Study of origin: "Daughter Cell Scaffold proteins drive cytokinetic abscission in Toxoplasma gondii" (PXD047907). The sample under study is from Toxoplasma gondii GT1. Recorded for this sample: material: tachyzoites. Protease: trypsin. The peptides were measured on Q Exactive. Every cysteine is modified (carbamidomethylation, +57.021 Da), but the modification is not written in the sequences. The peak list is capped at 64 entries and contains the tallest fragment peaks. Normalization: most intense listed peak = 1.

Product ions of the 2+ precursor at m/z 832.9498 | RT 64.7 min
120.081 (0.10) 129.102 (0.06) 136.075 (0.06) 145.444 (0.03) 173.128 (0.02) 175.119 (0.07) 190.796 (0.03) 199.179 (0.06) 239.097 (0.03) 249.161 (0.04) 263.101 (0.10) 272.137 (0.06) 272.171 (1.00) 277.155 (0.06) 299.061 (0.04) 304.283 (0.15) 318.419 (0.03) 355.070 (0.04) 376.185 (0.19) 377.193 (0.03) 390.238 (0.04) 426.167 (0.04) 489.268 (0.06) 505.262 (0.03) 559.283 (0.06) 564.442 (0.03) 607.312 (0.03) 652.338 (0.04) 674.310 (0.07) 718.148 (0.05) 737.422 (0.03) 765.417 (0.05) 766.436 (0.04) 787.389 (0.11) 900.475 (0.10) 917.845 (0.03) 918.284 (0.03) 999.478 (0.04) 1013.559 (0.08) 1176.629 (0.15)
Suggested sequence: FDLIYLLLDTADPR
Estimated confidence: almost certain, 99%
Chemical formula: C78H121N17O23
Theoretical neutral mass: 1663.8821 Da
Precursor error: +1.8 ppm
Matched intensity: 74%
Source protein: DNA helicase (TGGT1_219700, S7V296)
Position in protein: 769-782
Ion assignments:
m/z 120.081: F immonium
m/z 136.075: Y immonium
m/z 175.119: y1+
m/z 249.161: internal IY-CO
m/z 263.101: b2+
m/z 272.171: y2+
m/z 277.155: internal IY
m/z 376.185: b3+
m/z 390.238: internal LIY
m/z 489.268: b4+
m/z 505.262: internal DLIY
m/z 559.283: y5+
m/z 652.338: b5+
m/z 674.310: y6+
m/z 737.422: a6+
m/z 765.417: b6+
m/z 787.389: y7+
m/z 900.475: y8+
m/z 1013.559: y9+
m/z 1176.629: y10+